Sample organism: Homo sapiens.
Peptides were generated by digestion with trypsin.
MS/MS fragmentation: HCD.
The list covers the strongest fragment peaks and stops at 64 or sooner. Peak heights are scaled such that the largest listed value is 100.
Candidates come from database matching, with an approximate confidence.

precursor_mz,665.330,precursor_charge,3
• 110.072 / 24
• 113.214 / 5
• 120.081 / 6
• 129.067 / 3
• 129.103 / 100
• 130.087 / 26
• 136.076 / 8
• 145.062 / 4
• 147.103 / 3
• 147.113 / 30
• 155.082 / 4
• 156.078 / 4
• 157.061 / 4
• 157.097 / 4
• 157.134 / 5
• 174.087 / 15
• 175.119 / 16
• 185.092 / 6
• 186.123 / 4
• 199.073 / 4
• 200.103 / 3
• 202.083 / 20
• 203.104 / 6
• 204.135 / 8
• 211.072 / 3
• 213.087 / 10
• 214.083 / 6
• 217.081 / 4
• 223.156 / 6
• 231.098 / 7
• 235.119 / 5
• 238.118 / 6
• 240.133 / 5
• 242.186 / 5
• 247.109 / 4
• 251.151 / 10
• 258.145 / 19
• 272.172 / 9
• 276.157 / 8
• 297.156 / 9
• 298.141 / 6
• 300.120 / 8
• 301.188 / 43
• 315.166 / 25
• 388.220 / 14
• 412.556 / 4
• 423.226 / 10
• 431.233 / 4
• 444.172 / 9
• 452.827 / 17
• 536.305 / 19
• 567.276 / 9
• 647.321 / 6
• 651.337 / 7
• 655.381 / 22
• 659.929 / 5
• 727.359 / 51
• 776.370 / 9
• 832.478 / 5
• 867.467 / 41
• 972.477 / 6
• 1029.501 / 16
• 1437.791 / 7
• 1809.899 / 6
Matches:
  NSIKPSSHNGPSHDIFEK - very strong, 99%
Modified residues: none; Elemental formula: C86H132N26O29; Calculated monoisotopic mass: 1992.9654 Da; Bond coverage: 10 of 17; Protein match: SCL-interrupting locus protein (STIL, Q15468); Organism: Homo sapiens; Measured neutral mass: 1992.968 Da; Residues whose order the peaks leave open: N1-S2, P5-N9, P11-H13
Peak labels:
• 110.072 / 24 [imm. H]
• 113.214 / 5 [?]
• 120.081 / 6 [imm. F]
• 129.067 / 3 [?]
• 129.103 / 100 [y_1-H2O]
• 130.087 / 26 [y_1-NH3]
• 136.076 / 8 [?]
• 145.062 / 4 [?]
• 147.103 / 3 [?]
• 147.113 / 30 [y_1]
• 155.082 / 4 [?]
• 156.078 / 4 [?]
• 157.061 / 4 [?]
• 157.097 / 4 [?]
• 157.134 / 5 [?]
• 174.087 / 15 [a_2]
• 175.119 / 16 [?]
• 185.092 / 6 [?]
• 186.123 / 4 [?]
• 199.073 / 4 [?]
• 200.103 / 3 [?]
• 202.083 / 20 [b_2]
• 203.104 / 6 [?]
• 204.135 / 8 [?]
• 211.072 / 3 [?]
• 213.087 / 10 [?]
• 214.083 / 6 [?]
• 217.081 / 4 [?]
• 223.156 / 6 [?]
• 231.098 / 7 [?]
• 235.119 / 5 [?]
• 238.118 / 6 [?]
• 240.133 / 5 [?]
• 242.186 / 5 [?]
• 247.109 / 4 [?]
• 251.151 / 10 [?]
• 258.145 / 19 [y_2-H2O]
• 272.172 / 9 [?]
• 276.157 / 8 [y_2]
• 297.156 / 9 [b_3-H2O]
• 298.141 / 6 [b_3-NH3]
• 300.120 / 8 [?]
• 301.188 / 43 [?]
• 315.166 / 25 [b_3]
• 388.220 / 14 [?]
• 412.556 / 4 [?]
• 423.226 / 10 [y_3]
• 431.233 / 4 [?]
• 444.172 / 9 [?]
• 452.827 / 17 [?]
• 536.305 / 19 [y_4]
• 567.276 / 9 [?]
• 647.321 / 6 [?]
• 651.337 / 7 [y_5]
• 655.381 / 22 [?]
• 659.929 / 5 [?]
• 727.359 / 51 [?]
• 776.370 / 9 [y_14++]
• 832.478 / 5 [?]
• 867.467 / 41 [?]
• 972.477 / 6 [y_8]
• 1029.501 / 16 [y_9]
• 1437.791 / 7 [?]
• 1809.899 / 6 [?]